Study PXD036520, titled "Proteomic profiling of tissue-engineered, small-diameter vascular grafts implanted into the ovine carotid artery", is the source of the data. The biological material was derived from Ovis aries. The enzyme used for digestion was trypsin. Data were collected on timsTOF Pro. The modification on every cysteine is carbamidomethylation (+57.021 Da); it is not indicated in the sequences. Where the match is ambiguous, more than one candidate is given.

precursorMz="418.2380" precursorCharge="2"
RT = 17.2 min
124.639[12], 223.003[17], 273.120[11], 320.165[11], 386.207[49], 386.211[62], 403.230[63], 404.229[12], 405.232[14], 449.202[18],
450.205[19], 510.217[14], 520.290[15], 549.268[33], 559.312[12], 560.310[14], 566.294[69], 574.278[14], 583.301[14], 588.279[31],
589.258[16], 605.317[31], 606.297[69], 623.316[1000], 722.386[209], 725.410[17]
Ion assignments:
  273.120 y2-NH3
  386.207 y3-NH3
  403.230 y3
  449.202 int. GYLD
  549.268 y4-NH3
  566.294 y4
  606.297 y5-NH3
  623.316 y5
  722.386 y6
Top candidate: LVGYLDR
Confidence in the match: very high, 99%
Mods: none | Precursor mass error: +1.8 ppm | Share of listed intensity explained: 82% | Bonds covered: 4 of 6 | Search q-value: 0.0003 | Observed mass: 834.461 Da